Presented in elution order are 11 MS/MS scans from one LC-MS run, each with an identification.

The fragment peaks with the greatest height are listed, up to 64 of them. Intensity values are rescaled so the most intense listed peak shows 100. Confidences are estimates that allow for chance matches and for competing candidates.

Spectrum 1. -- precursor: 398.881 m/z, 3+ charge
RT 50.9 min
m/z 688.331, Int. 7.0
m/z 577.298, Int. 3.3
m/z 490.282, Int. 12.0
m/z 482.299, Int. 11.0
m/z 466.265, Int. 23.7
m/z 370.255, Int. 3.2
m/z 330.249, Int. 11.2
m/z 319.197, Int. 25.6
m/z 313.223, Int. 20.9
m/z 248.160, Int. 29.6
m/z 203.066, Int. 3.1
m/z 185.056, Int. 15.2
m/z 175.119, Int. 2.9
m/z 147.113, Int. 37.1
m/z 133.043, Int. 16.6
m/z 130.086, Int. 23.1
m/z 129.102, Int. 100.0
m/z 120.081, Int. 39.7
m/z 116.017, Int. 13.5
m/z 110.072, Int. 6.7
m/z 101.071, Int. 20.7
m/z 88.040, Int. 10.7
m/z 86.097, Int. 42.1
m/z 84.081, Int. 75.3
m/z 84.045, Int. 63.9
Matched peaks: 147.113 (y1+); 248.160 (y2+); 319.197 (y3+); 466.265 (y4+); 313.223 (b3+); 129.102 (y1-H2O+); 130.086 (y1-NH3+); 577.298 (y5-NH3+); 84.045 (imm Q-NH3); 84.081 (imm K-NH3); 86.097 (imm L/I); 101.071 (imm Q); 120.081 (imm F); 133.043 (imm C(cam))
Possible sequences:
1. KALC(+57.02)QQFATK | firm, 99%
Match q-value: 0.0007
Protein: DNA mismatch repair protein MutS (mutS, Q88ME7)
Observed mass: 1193.621 Da

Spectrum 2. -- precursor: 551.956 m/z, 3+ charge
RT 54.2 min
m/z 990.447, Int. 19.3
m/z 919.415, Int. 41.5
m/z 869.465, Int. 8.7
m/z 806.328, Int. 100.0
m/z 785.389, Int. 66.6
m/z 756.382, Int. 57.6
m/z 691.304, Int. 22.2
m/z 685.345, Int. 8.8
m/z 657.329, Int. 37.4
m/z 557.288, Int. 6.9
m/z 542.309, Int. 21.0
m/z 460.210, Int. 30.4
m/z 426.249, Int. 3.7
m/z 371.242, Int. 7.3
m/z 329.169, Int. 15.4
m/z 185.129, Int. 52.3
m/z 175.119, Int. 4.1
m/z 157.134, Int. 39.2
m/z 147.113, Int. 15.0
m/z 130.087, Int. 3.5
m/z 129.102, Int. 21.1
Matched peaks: 147.113 (y1+); 426.249 (y4+); 557.288 (y5+); 685.345 (y6+); 756.382 (y7+); 869.465 (y8+); 371.242 (b3+); 542.309 (b5+); 657.329 (b6+); 329.169 (b6++); 785.389 (b7+); 129.102 (y1-H2O+); 130.087 (y1-NH3+); 157.134 (internal IA-CO); 185.129 (internal IA)
Possible sequences:
1. RLTGNDQIAQMHAAK | firm, 99%
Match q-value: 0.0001
Protein: Proline iminopeptidase (pip, Q88D01)
Observed mass: 1652.846 Da

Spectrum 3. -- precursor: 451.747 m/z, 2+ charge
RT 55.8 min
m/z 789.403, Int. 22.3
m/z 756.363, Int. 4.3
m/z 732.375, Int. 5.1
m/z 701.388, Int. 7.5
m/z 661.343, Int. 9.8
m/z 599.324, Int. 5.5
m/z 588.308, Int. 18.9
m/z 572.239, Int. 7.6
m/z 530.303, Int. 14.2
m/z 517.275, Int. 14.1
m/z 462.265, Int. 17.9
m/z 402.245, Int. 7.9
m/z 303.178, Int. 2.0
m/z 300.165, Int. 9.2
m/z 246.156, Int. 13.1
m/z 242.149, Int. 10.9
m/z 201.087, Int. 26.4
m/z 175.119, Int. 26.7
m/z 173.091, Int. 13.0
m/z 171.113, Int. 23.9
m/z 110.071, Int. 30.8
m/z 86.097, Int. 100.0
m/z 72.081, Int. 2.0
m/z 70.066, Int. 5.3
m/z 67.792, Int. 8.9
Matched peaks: 175.119 (y1+); 303.178 (y2+); 402.245 (y3+); 530.303 (y4+); 661.343 (y5+); 732.375 (y6+); 789.403 (y7+); 171.113 (b2+); 242.149 (b3+); 72.081 (imm V); 86.097 (imm L/I)
Possible sequences:
1. LGAMQVQR | firm, 99%
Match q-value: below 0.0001
Protein: Membrane protein (PP_0707, Q88PZ1)
Observed mass: 901.479 Da

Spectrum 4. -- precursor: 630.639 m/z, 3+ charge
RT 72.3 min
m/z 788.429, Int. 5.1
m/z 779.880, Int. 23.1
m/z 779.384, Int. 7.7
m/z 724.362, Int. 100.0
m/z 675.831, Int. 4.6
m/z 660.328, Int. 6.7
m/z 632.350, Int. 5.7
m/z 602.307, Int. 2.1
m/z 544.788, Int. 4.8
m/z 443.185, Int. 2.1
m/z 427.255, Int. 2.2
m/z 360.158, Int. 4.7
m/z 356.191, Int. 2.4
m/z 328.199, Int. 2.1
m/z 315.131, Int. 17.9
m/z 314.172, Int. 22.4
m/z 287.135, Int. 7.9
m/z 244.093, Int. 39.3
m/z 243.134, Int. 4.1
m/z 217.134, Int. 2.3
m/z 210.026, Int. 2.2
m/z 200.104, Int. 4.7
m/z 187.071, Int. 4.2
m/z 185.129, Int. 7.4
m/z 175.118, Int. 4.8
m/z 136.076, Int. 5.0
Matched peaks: 175.118 (y1+); 660.328 (y5+); 788.429 (y6+); 544.788 (y9++); 602.307 (y10++); 675.831 (y11++); 724.362 (y12++); 244.093 (b3+); 315.131 (b4+); 443.185 (b5+); 779.384 (y13-H2O++); 779.880 (y13-NH3++); 287.135 (a4+); 187.071 (internal DA); 200.104 (internal AQ); 328.199 (internal AQK); 360.158 (internal PFD)
Possible sequences:
1. AGDAQPFDTAQKEEVQR | firm, 99%
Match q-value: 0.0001
Protein: DNA 3'-5' helicase (PP_2565, Q88JT2)
Observed mass: 1888.895 Da

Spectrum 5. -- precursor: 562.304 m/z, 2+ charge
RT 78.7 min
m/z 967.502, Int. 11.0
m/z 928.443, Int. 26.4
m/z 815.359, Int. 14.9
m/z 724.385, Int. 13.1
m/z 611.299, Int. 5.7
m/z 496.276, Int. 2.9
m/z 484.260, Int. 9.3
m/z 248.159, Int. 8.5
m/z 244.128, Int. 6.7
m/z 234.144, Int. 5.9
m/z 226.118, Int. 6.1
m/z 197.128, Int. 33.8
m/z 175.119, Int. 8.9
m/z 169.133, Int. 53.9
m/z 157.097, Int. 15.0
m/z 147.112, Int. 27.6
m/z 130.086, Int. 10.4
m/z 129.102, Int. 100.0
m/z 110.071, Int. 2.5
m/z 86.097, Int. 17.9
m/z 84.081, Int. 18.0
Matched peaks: 147.112 (y1+); 248.159 (y2+); 496.276 (y4+); 611.299 (y5+); 724.385 (y6+); 967.502 (y8+); 484.260 (y8++); 157.097 (b2+); 130.086 (y1-NH3+); 129.102 (a2+); 244.128 (a3+); 84.081 (imm K-NH3); 86.097 (imm L/I)
Possible sequences:
1. GVDKIDFTTK | firm, 99%
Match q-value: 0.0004
Protein: Tail-specific protease prc (prc, Q88M55)
Observed mass: 1122.593 Da

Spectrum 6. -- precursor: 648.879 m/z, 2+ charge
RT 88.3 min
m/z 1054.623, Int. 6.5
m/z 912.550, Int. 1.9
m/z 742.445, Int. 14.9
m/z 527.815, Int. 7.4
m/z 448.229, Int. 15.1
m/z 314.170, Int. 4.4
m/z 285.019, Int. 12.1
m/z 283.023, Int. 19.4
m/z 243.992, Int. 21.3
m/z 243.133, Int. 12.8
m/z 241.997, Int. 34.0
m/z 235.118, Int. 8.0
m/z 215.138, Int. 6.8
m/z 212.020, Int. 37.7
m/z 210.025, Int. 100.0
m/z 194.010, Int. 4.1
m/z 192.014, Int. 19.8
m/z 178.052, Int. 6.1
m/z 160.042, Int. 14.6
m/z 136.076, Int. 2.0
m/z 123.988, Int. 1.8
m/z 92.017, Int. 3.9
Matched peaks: 742.445 (y7+); 912.550 (y9+); 1054.623 (y11+); 527.815 (y11++); 243.133 (b2+); 314.170 (b3+); 215.138 (a2+)
Possible sequences:
1. IEAAGLPKDALAK | good, 90%
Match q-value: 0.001
Protein: Lon protease (lon-II, Q88KI8)
Observed mass: 1295.743 Da

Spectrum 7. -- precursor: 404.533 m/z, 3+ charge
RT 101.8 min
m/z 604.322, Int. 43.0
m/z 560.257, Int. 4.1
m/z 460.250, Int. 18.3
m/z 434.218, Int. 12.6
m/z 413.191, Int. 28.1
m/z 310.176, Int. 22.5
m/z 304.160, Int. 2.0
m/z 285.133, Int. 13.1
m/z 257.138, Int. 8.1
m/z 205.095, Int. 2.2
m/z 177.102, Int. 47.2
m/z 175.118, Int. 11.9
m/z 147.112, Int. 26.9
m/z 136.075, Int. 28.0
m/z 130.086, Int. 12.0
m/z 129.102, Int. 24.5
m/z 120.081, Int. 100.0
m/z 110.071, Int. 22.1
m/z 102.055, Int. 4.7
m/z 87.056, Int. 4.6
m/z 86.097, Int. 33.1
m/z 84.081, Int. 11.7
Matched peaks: 147.112 (y1+); 310.176 (y2+); 285.133 (b2+); 413.191 (b4+); 560.257 (b5+); 129.102 (y1-H2O+); 130.086 (y1-NH3+); 257.138 (a2+); 177.102 (internal GF-CO); 205.095 (internal GF); 84.081 (imm K-NH3); 87.056 (imm N); 102.055 (imm E); 110.071 (imm H); 120.081 (imm F); 136.075 (imm Y)
Possible sequences:
1. HFAGFNEVYK | firm, 99%
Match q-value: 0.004
Protein: Endoribonuclease (PP_2247, Q88KP3)
Observed mass: 1210.577 Da

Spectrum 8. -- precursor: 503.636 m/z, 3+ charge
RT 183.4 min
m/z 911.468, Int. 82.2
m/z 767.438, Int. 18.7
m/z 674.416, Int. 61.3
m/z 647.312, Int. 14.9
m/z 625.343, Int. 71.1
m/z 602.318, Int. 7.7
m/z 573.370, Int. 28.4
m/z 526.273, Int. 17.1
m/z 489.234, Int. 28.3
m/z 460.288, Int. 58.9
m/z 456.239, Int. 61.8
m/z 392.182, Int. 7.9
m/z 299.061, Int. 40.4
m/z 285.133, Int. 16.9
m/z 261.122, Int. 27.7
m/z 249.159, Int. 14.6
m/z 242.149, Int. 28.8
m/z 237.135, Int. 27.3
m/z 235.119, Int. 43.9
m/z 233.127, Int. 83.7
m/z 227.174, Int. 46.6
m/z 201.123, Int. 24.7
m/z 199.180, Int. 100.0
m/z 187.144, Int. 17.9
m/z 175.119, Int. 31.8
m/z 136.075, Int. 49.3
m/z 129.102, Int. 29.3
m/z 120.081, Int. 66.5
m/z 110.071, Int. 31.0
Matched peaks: 175.119 (y1+); 460.288 (y4+); 573.370 (y5+); 674.416 (y6+); 285.133 (b2+); 526.273 (b4+); 625.343 (b5+); 110.071 (imm H); 120.081 (imm F)
Possible sequences:
1. FHLQVPLTLSVVR | firm, 99%
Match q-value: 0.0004
Protein: Chemotaxis protein CheA (PP_1492, Q88MS6)
Observed mass: 1507.886 Da

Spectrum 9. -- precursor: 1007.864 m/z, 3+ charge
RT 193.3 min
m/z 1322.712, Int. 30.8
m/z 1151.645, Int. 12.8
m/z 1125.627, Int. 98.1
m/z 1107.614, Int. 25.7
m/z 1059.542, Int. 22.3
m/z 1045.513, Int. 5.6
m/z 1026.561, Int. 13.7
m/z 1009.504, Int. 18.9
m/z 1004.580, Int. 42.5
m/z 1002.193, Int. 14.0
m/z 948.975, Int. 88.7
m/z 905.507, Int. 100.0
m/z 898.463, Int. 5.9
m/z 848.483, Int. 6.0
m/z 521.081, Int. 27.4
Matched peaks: 848.483 (y8+); 905.507 (y9+); 1004.580 (y10+); 1151.645 (y11+); 1322.712 (y13+); 948.975 (y18++); 898.463 (b8+); 1026.561 (b9+); 1125.627 (b10+); 1009.504 (b18++); 1107.614 (b10-H2O+); 1002.193 (precursor-NH3+++)
Possible sequences:
1. LELDGRDVKVPGYEQGNFVGPTLFSGVK | good, 90%
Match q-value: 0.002
Protein: methylmalonate-semialdehyde dehydrogenase (CoA acylating) (mmsA-II, Q88E01)
Observed mass: 3020.570 Da

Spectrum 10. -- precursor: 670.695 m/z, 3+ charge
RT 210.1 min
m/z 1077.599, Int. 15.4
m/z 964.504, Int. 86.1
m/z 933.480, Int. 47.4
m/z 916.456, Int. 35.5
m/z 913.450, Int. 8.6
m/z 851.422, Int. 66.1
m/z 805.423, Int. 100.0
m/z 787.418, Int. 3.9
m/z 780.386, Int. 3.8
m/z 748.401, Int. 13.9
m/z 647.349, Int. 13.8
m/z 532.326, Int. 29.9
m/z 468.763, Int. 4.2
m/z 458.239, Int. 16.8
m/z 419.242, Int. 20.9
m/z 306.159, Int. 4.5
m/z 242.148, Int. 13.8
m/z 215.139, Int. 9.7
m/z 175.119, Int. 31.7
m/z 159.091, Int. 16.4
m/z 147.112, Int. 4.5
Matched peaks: 175.119 (y1+); 306.159 (y2+); 419.242 (y3+); 532.326 (y4+); 647.349 (y5+); 748.401 (y6+); 805.423 (y7+); 933.480 (y8+); 215.139 (b2+); 780.386 (b7+); 851.422 (b8+); 964.504 (b9+); 1077.599 (b10+); 787.418 (y7-H2O+); 916.456 (y8-NH3+); 458.239 (y8-H2O++); 242.148 (internal LQ)
Possible sequences:
1. LTAEHIDALLQGTDLLMR | firm, 99%
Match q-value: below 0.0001
Protein: Chemotaxis protein CheA (PP_1492, Q88MS6)
Observed mass: 2009.063 Da

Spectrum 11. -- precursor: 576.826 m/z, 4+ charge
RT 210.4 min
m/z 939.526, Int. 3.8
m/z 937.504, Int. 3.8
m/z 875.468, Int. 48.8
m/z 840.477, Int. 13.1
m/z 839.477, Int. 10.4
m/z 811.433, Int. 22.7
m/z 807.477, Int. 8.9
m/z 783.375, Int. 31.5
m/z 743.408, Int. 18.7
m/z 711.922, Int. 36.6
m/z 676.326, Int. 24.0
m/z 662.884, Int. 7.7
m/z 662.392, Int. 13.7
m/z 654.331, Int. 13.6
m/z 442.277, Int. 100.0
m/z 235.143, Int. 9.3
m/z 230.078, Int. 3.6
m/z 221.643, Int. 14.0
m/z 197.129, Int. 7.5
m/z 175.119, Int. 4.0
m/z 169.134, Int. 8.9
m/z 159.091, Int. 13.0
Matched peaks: 175.119 (y1+); 442.277 (y4+); 221.643 (y4++); 662.392 (y11++); 711.922 (y12++); 654.331 (b5+); 783.375 (b6+); 811.433 (b13++); 875.468 (b14++); 169.134 (internal PV-CO); 197.129 (internal PV); 159.091 (imm W)
Possible sequences:
1. RVWPDEVVIRLEEQLPVAR | good, 90%
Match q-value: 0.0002
Protein: Cell division protein FtsQ (ftsQ, Q88N73)
Observed mass: 2303.275 Da

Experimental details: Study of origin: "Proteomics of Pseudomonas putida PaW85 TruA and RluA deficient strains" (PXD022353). The sample derives from Pseudomonas putida KT2440. Experimental condition: strain: PaW85 (KT2440 isogenic); material: whole cells; genotype: wild type; medium: M9 glucose + casamino acids; time: mid-log phase. Proteolysis: trypsin. Instrument | LTQ Orbitrap XL.